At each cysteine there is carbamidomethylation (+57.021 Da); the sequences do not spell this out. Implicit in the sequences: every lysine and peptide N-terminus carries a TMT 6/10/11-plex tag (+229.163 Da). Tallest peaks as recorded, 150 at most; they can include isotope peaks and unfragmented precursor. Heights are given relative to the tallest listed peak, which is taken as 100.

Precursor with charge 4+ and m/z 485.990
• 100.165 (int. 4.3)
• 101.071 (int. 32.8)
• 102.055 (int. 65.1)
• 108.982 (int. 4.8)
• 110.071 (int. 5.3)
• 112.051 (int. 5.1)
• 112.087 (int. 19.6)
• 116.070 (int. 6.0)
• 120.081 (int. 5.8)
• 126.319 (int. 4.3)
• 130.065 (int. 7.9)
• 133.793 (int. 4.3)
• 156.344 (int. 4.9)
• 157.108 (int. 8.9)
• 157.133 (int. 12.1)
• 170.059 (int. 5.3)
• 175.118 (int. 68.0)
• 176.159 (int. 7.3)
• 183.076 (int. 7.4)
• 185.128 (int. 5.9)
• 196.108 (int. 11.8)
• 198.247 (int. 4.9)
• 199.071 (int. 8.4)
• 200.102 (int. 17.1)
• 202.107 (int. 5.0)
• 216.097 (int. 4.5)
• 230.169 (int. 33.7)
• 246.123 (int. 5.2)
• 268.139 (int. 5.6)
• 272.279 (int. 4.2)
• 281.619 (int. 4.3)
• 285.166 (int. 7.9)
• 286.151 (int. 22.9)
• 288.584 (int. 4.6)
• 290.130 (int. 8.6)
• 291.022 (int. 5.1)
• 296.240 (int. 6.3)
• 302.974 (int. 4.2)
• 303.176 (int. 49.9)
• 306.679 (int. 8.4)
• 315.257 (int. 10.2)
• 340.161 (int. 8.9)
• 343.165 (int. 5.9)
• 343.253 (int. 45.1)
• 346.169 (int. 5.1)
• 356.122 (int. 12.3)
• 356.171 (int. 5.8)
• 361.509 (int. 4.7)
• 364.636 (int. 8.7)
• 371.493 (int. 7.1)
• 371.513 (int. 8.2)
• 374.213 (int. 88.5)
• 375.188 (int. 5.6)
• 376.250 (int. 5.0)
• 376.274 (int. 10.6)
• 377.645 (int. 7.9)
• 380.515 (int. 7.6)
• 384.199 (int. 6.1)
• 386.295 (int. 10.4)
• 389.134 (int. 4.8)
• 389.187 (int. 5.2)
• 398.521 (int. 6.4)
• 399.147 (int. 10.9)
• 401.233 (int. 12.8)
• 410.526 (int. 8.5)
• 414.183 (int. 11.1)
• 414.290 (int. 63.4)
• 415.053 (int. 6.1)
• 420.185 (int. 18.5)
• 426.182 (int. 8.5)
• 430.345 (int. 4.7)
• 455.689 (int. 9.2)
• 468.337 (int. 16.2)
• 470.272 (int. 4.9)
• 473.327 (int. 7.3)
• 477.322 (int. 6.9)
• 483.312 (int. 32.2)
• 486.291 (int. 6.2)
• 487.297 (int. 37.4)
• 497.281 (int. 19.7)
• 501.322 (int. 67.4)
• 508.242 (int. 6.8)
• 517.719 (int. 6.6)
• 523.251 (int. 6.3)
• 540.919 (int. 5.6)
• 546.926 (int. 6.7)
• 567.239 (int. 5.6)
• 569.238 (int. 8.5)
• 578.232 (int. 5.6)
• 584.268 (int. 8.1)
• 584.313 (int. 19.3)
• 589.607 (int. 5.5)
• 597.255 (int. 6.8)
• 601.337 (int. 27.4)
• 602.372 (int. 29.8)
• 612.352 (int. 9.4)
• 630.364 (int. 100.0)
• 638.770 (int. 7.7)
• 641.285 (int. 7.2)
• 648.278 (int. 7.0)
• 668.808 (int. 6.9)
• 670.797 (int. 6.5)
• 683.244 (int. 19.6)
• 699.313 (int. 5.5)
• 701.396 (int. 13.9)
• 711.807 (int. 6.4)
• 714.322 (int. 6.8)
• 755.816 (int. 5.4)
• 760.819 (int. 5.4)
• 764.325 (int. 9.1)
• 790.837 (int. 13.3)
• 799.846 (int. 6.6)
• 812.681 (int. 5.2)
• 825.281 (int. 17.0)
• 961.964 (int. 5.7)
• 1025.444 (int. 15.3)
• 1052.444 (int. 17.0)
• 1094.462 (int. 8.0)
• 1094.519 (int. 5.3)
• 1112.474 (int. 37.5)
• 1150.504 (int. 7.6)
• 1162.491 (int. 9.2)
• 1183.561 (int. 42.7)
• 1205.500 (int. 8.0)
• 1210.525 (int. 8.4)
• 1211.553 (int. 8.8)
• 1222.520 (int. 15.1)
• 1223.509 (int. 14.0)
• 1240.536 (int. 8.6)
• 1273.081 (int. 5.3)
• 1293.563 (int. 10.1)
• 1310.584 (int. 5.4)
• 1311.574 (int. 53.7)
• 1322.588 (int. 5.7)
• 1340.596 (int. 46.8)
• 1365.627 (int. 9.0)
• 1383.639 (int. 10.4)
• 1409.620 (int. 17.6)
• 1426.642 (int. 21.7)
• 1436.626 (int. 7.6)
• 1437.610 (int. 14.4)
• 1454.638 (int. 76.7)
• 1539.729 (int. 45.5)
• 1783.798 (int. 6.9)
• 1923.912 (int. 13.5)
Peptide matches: {"LASEAQSWAENLAQR + a calcium ion in place of two protons (+37.947 Da) (site open)": 0.90}
Precursor neutral mass: 1939.931 Da
Annotated peaks:
101.07,imm(Q)
102.06,imm(E)
112.09,imm(R-NH3)
157.11,y(1)-H2O
157.13,LA-CO internal
175.12,y(1)
185.13,LA internal
200.10,AQ internal
216.10,QS internal
230.17,cleaved tag
285.17,y(2)-H2O
286.15,y(2)-NH3
303.18,y(2)
315.26,a(1)
343.25,b(1)
374.21,y(3)
386.30,a(2)
414.29,b(2)
420.19,y(7)++
470.27,y(4)-NH3
473.33,a(3)
483.31,b(3)-H2O
501.32,b(3)
584.31,y(5)-NH3
601.34,y(5)
602.37,a(4)
612.35,b(4)-H2O
630.36,b(4)
701.40,b(5)
711.81,y(12)-H2O++
755.82,y(13)-NH3++
764.33,y(13)++
790.84,y(14)-H2O++
799.85,y(14)++
1025.44,y(8)
1094.46,y(9)-H2O
1112.47,y(9)
1222.52,y(10)-H2O
1240.54,y(10)
1293.56,y(11)-H2O
1311.57,y(11)
1322.59,b(10)-H2O
1340.60,b(10)
1426.64,a(11)
1436.63,b(11)-H2O
1437.61,b(11)-NH3
1454.64,b(11)

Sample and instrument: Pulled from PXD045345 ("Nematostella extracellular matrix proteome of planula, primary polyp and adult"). The analysed material came from Nematostella vectensis. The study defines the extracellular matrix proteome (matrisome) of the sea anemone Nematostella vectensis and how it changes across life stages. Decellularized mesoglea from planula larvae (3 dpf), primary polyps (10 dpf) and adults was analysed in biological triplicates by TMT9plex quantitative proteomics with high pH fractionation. The sample: material: decellularized mesoglea (extracellular matrix). The protease used was trypsin. Note that the instrument was Q Exactive.